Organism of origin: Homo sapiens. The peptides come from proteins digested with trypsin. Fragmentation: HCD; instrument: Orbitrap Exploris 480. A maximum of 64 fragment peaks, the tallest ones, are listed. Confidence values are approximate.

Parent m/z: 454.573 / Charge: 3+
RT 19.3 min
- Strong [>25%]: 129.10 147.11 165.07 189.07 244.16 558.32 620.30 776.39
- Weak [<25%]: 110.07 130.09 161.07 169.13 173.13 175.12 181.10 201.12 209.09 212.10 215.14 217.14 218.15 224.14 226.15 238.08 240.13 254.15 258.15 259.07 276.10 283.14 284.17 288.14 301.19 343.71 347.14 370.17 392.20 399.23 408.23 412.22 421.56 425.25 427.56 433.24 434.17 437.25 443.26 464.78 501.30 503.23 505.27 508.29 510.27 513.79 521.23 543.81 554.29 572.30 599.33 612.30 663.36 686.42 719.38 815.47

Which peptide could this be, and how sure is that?
M[+15.9949]QASIEKGGSLPK
ID confidence: very high
Not ruled out: none found

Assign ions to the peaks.
147.11,y1 +K
244.16,y2 +P
501.30,y5 +GSL
558.32,y6 +G
686.42,y7 +K
343.71,y7²⁺
815.47,y8 +E
408.23,y8²⁺
464.78,y9²⁺ +I
508.29,y10²⁺ +S
543.81,y11²⁺ +A
276.10,b2 +M[+15.9949]Q
347.14,b3 +A
434.17,b4 +S
503.23,b10²⁺
129.10,y1-H2O
130.09,y1-NH3
226.15,y2-H2O
399.23,y8-H2O²⁺
599.33,y12-NH3²⁺
212.10,b2-CH4SO
259.07,b2-NH3
283.14,b3-CH4SO
370.17,b4-CH4SO
612.30,b6-CH4SO
433.24,precursor-CH4SO³⁺
240.13,GSL-H2O internal
258.15,GSL internal

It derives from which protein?
Nucleophosmin (NPM1, P06748), residues 251 to 263.

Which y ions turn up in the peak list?
y1, y2, y5, y6, y7, y8, y9, y10 and y11.